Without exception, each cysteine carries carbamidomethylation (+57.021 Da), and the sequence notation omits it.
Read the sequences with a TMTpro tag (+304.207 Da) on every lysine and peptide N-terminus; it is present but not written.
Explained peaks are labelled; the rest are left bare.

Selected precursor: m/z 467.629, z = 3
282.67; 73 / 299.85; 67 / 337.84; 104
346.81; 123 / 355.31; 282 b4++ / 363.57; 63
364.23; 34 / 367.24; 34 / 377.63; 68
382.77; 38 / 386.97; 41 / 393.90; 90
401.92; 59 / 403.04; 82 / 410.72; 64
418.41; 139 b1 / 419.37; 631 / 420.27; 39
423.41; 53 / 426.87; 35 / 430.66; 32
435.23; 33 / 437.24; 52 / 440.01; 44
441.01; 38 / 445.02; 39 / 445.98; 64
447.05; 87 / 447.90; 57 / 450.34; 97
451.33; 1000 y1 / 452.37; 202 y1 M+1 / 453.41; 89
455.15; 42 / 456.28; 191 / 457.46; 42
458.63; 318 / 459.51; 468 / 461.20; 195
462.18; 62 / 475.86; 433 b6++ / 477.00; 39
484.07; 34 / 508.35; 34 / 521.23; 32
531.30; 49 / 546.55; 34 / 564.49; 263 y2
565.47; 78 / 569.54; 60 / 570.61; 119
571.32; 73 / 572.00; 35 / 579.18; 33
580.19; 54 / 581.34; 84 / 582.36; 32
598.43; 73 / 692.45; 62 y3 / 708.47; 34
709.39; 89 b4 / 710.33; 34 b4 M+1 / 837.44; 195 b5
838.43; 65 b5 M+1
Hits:
* IFGSQIK (confidence 70%)
* LYGAQIK (confidence 25%)
Measured neutral mass: 1399.865 Da

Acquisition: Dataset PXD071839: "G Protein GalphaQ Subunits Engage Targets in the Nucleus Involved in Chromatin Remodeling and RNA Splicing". Source organism: Homo sapiens. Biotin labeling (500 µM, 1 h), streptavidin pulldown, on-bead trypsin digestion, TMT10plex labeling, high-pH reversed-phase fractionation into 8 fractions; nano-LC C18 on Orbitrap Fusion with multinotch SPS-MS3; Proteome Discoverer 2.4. Sample details: strain: HEK293A; material: cells; extract: streptavidin pulldown of biotinylated proteins; multiplexed conditions: Galphaq(Q209L)-TurboID, Galphaq(wild type)-TurboID, TurboID-CaaX control. The digestion used trypsin. Instrument used: Orbitrap Fusion. Fragmentation used: CID. The fragment scans are low resolution (about ±0.5 m/z).